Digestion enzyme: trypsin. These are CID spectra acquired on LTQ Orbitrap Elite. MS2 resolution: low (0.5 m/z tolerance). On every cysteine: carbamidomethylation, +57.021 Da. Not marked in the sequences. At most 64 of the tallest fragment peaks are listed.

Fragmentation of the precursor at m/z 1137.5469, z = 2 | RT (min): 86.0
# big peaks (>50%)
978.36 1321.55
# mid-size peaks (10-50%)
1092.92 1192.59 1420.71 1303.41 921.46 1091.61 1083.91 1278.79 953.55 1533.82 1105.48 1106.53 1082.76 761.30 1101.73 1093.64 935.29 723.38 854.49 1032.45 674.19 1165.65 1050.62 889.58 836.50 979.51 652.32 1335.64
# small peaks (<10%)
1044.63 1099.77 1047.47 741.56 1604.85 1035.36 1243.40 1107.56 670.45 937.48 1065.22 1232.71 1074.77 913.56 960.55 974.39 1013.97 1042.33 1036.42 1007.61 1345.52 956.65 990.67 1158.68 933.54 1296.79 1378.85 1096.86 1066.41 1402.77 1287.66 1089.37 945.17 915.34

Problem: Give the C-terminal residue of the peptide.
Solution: A = alanine.

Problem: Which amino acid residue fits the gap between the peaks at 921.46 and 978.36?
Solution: Observed difference: 56.90. Matching residue: glycine (G). Residue mass: 57.02.

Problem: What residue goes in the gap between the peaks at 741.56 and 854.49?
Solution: Peak-to-peak difference 112.93; matches leucine or isoleucine (L/I), residue mass 113.08.

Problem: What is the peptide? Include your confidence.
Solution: EGIIQEALVETIGCSGMTHSAA
Certainty: 99%

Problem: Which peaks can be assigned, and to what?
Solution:
b6-H2O+ 652.32
b6+ 670.45
y7+ 674.19
b7-H2O+ 723.38
b7+ 741.56
y8+ 761.30
b8-H2O+ 836.50
b8+ 854.49
y9+ 921.46
b9+ 953.55
y10+ 978.36
y10+ M+1 979.51
y20++ 1044.63
b10+ 1082.76
y11+ 1091.61
b21++ 1092.92
b11-H2O+ 1165.65
y12+ 1192.59
b12-H2O+ 1278.79
b12+ 1296.79
y13+ 1321.55
b13-H2O+ 1335.64
y14-H2O+ 1402.77
y14+ 1420.71
y15+ 1533.82
y16+ 1604.85